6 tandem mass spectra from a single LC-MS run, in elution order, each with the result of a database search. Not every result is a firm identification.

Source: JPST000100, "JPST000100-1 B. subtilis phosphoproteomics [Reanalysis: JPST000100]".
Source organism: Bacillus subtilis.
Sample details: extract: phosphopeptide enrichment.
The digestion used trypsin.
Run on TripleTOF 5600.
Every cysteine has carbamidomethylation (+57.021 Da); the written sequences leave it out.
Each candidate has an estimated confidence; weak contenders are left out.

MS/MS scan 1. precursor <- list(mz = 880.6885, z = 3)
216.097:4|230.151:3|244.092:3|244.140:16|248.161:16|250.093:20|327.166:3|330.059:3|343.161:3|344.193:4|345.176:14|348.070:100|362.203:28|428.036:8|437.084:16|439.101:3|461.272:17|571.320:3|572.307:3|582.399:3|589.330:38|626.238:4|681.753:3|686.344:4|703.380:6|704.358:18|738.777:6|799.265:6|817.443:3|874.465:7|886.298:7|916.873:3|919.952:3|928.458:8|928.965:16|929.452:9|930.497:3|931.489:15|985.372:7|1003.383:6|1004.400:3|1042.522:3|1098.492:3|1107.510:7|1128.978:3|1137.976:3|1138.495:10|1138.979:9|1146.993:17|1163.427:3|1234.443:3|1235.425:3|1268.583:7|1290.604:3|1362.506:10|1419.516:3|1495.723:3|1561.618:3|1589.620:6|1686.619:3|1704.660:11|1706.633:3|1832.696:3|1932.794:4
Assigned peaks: none made
Best hit: no peptide assigned

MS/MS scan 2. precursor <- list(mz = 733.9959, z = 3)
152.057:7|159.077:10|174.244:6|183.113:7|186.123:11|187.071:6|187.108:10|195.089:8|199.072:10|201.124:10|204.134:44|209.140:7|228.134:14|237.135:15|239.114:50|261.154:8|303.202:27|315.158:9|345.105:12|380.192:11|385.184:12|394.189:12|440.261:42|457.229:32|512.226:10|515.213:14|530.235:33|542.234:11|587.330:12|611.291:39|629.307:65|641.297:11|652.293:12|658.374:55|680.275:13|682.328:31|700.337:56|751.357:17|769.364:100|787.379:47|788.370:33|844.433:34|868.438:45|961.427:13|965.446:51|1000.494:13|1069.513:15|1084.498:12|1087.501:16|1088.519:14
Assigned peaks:
769.364 → b8-H2O
629.307 → b6
700.337 → b7
658.374 → y6
239.114 → b2
787.379 → b8
868.438 → b9-H2O
204.134 → y2
440.261 → y4
611.291 → b6-H2O
844.433 → y8
530.235 → b5
457.229 → y9-H3PO4 2+
682.328 → b7-H2O
303.202 → y3
1087.501 → y11-H3PO4
237.135 → internal HV
228.134 → internal GVA
1000.494 → y10-H3PO4
1084.498 → b11-H2O
587.330 → y5
385.184 → b8-H2O 2+
394.189 → b8 2+
186.123 → y2-H2O
187.108 → y2-NH3
159.077 → internal AS
512.226 → b5-H2O
315.158 → b6 2+
209.140 → internal HV-CO
187.071 → internal GE
Best hit: HTFSGVASVESSS(+79.97)GEAFHVGK (probable); alternatively HTFSGVASVESS(+79.97)SGEAFHVGK (outside chance)
Positional isomers that this scan does not fully resolve.
Monoisotopic mass: 2198.9634 Da
Protein's organism: Bos taurus

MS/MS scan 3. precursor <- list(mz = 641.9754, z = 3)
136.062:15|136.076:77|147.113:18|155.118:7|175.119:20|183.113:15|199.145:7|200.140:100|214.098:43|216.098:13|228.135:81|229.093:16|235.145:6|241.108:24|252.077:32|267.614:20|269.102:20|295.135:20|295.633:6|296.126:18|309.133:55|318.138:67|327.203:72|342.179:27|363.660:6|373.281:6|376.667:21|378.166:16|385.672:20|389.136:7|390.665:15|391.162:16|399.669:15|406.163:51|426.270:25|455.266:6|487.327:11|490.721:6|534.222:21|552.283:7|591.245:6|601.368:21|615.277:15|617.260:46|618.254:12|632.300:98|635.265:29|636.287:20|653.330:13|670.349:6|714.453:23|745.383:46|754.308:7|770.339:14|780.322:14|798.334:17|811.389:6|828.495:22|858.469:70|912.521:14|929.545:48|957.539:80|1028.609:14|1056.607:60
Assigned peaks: none made
Best hit: no confident match

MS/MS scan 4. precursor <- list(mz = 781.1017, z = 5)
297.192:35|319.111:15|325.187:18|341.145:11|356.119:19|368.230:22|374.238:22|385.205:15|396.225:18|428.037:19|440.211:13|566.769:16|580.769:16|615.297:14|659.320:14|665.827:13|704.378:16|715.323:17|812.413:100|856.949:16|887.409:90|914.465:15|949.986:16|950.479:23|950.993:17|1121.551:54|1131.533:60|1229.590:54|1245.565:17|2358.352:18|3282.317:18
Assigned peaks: none made
Best hit: no peptide assigned

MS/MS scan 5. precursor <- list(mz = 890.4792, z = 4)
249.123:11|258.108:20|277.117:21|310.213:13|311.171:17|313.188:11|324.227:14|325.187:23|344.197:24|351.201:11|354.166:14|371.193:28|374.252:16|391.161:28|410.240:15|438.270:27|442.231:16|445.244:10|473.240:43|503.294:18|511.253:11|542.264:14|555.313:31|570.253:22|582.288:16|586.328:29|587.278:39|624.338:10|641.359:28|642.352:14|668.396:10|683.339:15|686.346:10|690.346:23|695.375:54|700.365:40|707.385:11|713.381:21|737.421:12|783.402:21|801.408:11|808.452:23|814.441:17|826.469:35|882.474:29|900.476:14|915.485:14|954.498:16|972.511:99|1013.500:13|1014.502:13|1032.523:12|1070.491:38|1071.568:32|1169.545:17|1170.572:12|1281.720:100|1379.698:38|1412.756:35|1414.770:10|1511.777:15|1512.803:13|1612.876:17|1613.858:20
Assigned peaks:
1281.720 → y12-H3PO4
972.511 → y9-H3PO4
473.240 → internal PVFE
700.365 → internal PVFENI
587.278 → internal PVFEN
1379.698 → y12
1070.491 → y9
1412.756 → y13-H3PO4
826.469 → b8
1071.568 → y10-H3PO4
555.313 → b5
586.328 → y5-H3PO4
391.161 → y6-H2O 2+
371.193 → internal LQE
641.359 → y12-H3PO4 2+
344.197 → internal PVF
690.346 → y12 2+
808.452 → b8-H2O
277.117 → internal FE
258.108 → internal QE
503.294 → y4
1169.545 → y10
1612.876 → y15-H3PO4
814.441 → y7-H3PO4
442.231 → internal ALQE
374.252 → y3
915.485 → y8-H3PO4
324.227 → internal PLI
310.213 → internal IPV
737.421 → b7-H2O
313.188 → internal ALQ
249.123 → internal FE-CO
668.396 → b6
Best hit: IALQELSAPLIPVFENITVMPLVGTIDT(+79.97)ERAK (probable)
Monoisotopic mass: 3557.8820 Da
Protein's organism: Bacillus subtilis

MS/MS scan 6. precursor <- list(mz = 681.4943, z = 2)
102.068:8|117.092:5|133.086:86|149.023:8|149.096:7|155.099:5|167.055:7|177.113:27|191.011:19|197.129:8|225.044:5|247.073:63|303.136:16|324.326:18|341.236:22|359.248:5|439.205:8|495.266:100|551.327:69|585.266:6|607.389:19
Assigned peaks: none made
Best hit: unidentified